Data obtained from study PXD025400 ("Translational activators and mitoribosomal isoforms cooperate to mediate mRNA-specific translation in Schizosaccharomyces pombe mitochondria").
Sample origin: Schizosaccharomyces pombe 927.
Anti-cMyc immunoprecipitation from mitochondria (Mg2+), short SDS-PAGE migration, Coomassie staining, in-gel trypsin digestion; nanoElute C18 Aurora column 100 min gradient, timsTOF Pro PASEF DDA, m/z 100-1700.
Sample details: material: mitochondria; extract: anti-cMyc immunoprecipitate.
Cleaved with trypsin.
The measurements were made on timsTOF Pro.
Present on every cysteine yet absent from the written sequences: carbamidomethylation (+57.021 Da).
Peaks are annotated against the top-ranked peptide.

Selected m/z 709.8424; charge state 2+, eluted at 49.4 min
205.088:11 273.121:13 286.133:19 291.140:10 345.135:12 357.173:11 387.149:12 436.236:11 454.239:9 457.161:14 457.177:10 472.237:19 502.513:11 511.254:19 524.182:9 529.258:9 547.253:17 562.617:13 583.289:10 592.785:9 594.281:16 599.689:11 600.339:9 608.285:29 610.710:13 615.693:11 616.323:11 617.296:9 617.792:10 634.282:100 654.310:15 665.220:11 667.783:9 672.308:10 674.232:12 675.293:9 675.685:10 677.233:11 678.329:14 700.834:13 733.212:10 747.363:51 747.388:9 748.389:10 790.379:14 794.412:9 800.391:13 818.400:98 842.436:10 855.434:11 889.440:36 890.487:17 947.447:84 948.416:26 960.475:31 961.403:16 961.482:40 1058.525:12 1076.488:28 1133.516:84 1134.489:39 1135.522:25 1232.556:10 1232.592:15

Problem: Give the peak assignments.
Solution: 634.28 (y5), 818.40 (y7), 947.45 (y8), 1133.52 (y10), 747.36 (y6), 608.29 (y11-NH3(2+)), 1076.49 (y9), 472.24 (b5), 547.25 (y4), 1232.59 (y11), 654.31 (b7-H2O), 800.39 (y7-H2O), 700.83 (prec-H2O(2+)), 273.12 (y2-NH3), 387.15 (GEEA internal), 672.31 (b7), 454.24 (b5-H2O)

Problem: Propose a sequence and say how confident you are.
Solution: SVVGEEALSQEDR (99%)

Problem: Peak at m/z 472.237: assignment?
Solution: Identity of m/z 472.237: b5 - the first 5 residues (SVVGE), charge 1+.

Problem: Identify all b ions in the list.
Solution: b5 and b7.

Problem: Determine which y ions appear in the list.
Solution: y4, y5, y6, y7, y8, y9, y10 and y11.

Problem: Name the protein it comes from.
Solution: V-type proton ATPase subunit B (vma2, P31411), residues 415 to 427.